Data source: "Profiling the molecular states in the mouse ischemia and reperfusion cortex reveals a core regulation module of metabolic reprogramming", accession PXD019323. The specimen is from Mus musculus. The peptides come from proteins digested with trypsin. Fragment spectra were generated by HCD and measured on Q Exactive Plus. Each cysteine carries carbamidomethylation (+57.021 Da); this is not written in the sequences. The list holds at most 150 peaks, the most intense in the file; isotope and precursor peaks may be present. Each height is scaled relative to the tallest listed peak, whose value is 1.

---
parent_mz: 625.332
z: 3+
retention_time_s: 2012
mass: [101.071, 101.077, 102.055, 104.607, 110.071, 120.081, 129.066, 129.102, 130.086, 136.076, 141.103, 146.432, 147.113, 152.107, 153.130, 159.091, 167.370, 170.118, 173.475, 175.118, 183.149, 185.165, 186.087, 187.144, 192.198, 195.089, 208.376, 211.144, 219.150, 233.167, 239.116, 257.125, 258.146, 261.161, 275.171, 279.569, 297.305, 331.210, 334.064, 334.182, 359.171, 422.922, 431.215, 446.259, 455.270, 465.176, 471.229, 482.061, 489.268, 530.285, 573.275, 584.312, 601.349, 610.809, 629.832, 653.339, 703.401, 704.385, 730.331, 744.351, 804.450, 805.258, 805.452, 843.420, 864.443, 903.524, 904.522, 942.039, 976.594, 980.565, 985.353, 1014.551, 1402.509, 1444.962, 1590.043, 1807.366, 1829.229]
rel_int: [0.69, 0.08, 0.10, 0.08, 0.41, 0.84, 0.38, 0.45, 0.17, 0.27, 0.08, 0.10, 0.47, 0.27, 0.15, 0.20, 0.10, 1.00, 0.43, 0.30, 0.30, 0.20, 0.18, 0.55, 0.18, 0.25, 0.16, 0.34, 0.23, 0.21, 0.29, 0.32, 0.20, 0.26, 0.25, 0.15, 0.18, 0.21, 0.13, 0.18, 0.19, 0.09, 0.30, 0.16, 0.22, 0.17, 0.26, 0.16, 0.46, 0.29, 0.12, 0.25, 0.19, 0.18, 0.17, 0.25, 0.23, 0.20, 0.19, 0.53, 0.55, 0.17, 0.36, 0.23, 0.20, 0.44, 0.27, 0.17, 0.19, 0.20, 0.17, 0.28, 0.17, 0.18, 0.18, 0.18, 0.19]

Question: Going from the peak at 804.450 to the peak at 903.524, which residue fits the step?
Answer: The gap equals 99.074 and corresponds to valine (V), which has a residue mass of 99.068.

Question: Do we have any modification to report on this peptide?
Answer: Yes: hydroxyisobutyrylation on K11.

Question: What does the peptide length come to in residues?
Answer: The peptide is 15 residues long.

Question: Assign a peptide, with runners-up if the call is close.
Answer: LPLMECVQVTK(hib)DVQK
Probability correct: 0.90
Close rivals: none close

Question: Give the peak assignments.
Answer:
101.07: Q immonium
102.06: E immonium
129.10: y1-H2O
130.09: y1-NH3
147.11: y1
183.15: a2
211.14: b2
258.15: y2-NH3
275.17: y2
431.22: internal-TK(hib)D
455.27: b4
471.23: internal-PLME
489.27: y4
530.29: internal-VTK(hib)D
584.31: b5
703.40: y5
730.33: internal-PLMECV
744.35: b6
804.45: y6
805.45: y6 13C
843.42: b7
864.44: b14(2+)
903.52: y7
904.52: y7 13C
1014.55: y8-NH3

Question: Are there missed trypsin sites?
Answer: No site was missed.